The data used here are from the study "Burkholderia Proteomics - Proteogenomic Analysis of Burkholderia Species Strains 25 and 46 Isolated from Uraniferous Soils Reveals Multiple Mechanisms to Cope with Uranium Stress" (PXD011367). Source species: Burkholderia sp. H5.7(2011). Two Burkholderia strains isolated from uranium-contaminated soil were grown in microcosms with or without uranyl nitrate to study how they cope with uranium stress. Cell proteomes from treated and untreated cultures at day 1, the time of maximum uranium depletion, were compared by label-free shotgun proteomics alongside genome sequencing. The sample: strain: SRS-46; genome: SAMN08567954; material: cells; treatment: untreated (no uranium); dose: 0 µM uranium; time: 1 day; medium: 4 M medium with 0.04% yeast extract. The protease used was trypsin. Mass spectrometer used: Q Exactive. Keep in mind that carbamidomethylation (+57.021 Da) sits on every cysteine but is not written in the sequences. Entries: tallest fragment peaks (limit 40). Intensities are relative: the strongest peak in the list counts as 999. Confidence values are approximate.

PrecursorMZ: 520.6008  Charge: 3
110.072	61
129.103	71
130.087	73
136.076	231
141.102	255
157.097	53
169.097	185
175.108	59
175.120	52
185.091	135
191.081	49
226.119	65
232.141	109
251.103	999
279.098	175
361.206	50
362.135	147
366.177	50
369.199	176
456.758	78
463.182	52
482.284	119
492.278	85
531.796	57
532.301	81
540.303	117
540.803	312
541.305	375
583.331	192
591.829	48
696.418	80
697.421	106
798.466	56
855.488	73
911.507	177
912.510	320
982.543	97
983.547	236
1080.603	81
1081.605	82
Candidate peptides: {"DYTTPAGGTLTLHGR": "99%"}
Theoretical neutral mass: 1558.7740 Da
Error: +4.2 ppm
Backbone bonds with an ion: 10 of 14
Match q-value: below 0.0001
Precursor neutral mass: 1558.781 Da
Stretches of unproven order: D1-Y2, G7-T9
Fragment ions: 110.07 -> immonium H, 136.08 -> immonium Y, 141.10 -> PA-CO internal, 169.10 -> PA internal, 175.12 -> y1, 226.12 -> PAG internal, 232.14 -> y2, 251.10 -> a2, 279.10 -> b2, 362.14 -> b3-H2O, 369.20 -> y3, 463.18 -> b4-H2O, 482.28 -> y4, 540.30 -> y11^2+, 583.33 -> y5, 696.42 -> y6, 911.51 -> y9, 982.54 -> y10